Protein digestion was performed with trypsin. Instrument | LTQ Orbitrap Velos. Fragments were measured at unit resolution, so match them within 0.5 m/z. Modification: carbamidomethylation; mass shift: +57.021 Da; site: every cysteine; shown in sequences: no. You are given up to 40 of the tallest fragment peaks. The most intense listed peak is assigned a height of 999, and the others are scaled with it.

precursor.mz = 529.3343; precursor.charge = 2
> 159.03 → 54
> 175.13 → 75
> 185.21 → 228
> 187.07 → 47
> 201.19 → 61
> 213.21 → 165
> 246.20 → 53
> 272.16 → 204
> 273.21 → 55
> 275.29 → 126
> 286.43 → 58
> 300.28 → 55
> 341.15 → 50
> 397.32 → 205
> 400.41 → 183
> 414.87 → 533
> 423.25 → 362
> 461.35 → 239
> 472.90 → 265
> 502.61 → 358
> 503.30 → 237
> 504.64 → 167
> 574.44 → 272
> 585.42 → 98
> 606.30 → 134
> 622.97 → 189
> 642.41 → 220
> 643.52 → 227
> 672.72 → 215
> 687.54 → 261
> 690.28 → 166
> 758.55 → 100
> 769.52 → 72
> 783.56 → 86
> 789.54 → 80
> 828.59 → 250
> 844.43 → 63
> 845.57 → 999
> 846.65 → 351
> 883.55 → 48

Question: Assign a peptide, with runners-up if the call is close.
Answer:
* LVSALLGEKK: high

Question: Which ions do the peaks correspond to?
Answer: y8 at 845.57; y8++ at 423.25; y8 isotope at 846.65; y5 at 574.44; y9++ at 472.90; y6 at 687.54; y8-NH3 at 828.59; y4 at 461.35; a2 at 185.21; a3 at 272.16; b2 at 213.21; y2 at 275.29; y7 at 758.55; b8 at 783.56; b3 at 300.28; a9 at 883.55

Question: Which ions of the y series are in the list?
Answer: y2, y4, y5, y6, y7, y8 and y9.

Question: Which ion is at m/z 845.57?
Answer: m/z 845.57 is identified as y8, representing the last 8 residues (SALLGEKK), charge 1+.

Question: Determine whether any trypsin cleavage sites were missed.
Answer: It contains 1, located after K9.

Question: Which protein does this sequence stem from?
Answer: A-kinase anchor protein 4 (Akap4, Q60662), residues 429 to 438; it is shared, with other genes numbering 1.